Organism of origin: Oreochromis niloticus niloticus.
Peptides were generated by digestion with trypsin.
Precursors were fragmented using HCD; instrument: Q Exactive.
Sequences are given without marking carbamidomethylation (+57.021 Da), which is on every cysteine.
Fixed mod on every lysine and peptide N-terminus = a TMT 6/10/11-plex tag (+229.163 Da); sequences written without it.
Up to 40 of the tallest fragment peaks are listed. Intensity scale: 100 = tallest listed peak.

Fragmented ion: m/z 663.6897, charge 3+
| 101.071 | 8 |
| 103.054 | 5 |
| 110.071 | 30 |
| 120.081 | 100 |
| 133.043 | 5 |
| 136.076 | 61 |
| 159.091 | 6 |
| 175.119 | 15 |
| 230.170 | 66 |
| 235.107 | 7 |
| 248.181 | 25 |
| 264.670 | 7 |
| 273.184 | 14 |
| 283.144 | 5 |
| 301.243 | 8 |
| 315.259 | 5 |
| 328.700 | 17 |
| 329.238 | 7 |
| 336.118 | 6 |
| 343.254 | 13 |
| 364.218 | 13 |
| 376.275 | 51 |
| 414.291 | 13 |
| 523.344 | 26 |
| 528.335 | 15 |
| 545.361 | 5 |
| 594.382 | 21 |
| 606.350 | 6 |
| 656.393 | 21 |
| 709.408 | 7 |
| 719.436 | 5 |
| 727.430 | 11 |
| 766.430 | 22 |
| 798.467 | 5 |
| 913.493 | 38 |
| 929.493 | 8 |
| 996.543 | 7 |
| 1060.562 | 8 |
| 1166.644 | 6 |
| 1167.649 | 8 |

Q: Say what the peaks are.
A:
* 376.275 = y1
* 523.344 = y2
* 594.382 = y3
* 709.408 = y4
* 766.430 = y5
* 929.493 = y6
* 343.254 = b1
* 414.291 = b2
* 528.335 = b3
* 656.393 = b4
* 727.430 = b5
* 798.467 = b6
* 913.493 = b7
* 1060.562 = b8
* 315.259 = a1
* 336.118 = int YGD
* 101.071 = Q immonium
* 120.081 = F immonium
* 136.076 = Y immonium
* 230.170 = intact tag

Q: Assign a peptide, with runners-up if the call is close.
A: LANQAADFYGDAFK
ID confidence: confident
Lower-ranked matches: none close

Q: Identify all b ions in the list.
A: b1, b2, b3, b4, b5, b6, b7 and b8.

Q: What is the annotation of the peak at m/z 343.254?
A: Ion: b1. m/z: 343.254. Corresponds to the first residue (L), charge 1+.